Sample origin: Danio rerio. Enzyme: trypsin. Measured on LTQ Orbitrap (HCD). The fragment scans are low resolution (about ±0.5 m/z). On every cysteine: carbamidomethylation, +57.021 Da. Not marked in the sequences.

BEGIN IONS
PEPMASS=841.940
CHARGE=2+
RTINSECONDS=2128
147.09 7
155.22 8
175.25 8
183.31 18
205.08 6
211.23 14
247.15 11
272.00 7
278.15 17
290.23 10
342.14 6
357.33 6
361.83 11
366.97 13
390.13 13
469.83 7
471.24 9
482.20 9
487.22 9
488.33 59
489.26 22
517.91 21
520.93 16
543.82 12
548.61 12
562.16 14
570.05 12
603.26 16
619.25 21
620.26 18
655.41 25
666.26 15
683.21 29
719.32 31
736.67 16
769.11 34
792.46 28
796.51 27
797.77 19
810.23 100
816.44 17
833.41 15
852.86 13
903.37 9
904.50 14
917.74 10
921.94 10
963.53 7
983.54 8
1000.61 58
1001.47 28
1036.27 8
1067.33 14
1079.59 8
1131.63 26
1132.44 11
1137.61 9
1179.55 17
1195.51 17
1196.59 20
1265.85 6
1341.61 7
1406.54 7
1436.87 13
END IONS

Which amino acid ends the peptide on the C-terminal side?
Lysine, written K.

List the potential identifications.
VM[Oxidation]GNAGHPSSLKPIMK [near certain]

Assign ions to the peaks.
y1 = 147.09, b2 = 247.15, y2 = 278.15, a4 = 390.13, b5-H2O or y4-NH3 = 471.24, y4 = 488.33, b5 = 489.26, b7-NH3 = 666.26, b7 = 683.21, y14 2+ = 719.32, b15 2+ = 769.11, y15 2+ = 792.46, y7 = 816.44, y9-NH3 = 983.54, y9 = 1000.61, y9 isotope = 1001.47, y10 = 1137.61, b12 = 1195.51, y12 = 1265.85, y14 = 1436.87

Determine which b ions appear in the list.
b2, b5, b7, b12 and b15.

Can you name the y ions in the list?
y1, y2, y4, y7, y9, y10, y12, y14 and y15.

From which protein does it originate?
Vitellogenin 6 precursor (vtg6, A0A8M1NG90), residues 494 to 509; it is shared, with other genes numbering 5.